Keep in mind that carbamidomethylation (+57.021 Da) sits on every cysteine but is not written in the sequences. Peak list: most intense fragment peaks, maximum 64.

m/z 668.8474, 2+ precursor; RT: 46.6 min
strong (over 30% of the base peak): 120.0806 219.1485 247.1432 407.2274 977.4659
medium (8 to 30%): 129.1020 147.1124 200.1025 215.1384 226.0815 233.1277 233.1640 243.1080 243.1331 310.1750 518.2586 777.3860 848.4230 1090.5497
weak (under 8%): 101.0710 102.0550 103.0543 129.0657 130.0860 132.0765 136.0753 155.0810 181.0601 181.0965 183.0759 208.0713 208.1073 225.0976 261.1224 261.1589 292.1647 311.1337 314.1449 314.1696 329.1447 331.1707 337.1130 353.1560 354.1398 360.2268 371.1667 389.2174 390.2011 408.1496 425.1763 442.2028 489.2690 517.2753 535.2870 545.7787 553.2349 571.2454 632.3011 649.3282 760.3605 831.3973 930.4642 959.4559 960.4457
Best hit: VFIEAQNQPYK - confident, 99%
Mods: none; Chemical formula: C62H93N15O18; Matched intensity: 90%; Cleavages seen: 9 of 10; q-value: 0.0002; Taxon: Brugia malayi; Measured neutral mass: 1335.680 Da
Matched peaks: y1 at 147.1124, y2 at 310.1750, y3 at 407.2274, y4 at 535.2870, y5 at 649.3282, y6 at 777.3860, y7 at 848.4230, y8 at 977.4659, y9 at 1090.5497, y9++ at 545.7787, b2 at 247.1432, b3 at 360.2268, b4 at 489.2690, b8 at 930.4642, y1-H2O at 129.1020, y1-NH3 at 130.0860, y2-H2O at 292.1647, y3-H2O at 389.2174, y3-NH3 at 390.2011, y4-H2O at 517.2753, y4-NH3 at 518.2586, y5-NH3 at 632.3011, y6-NH3 at 760.3605, y7-NH3 at 831.3973, y8-H2O at 959.4559, y8-NH3 at 960.4457, a2 at 219.1485, internal-AQ at 200.1025, internal-IE-CO at 215.1384, internal-PY-CO at 233.1277, internal-FI-CO at 233.1640, internal-QN at 243.1080, internal-IE at 243.1331, internal-PY at 261.1224, internal-FI at 261.1589, internal-EAQ-H2O at 311.1337, internal-AQN at 314.1449, internal-IEA at 314.1696, internal-EAQ at 329.1447, internal-QNQ at 371.1667, internal-AQNQ at 442.2028, immonium Q at 101.0710, immonium E at 102.0550, immonium F at 120.0806, immonium Y at 136.0753

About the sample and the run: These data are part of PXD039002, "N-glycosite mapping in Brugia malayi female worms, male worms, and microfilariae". The sample material stems from Brugia malayi. Conditions of this sample: material: microfilariae; time: microfilariae; treatment: PNGase F deglycosylation in 18O water; extract: total tryptic peptides (no enrichment). Peptides were generated by digestion with trypsin. Run on Q Exactive, fragmented with HCD.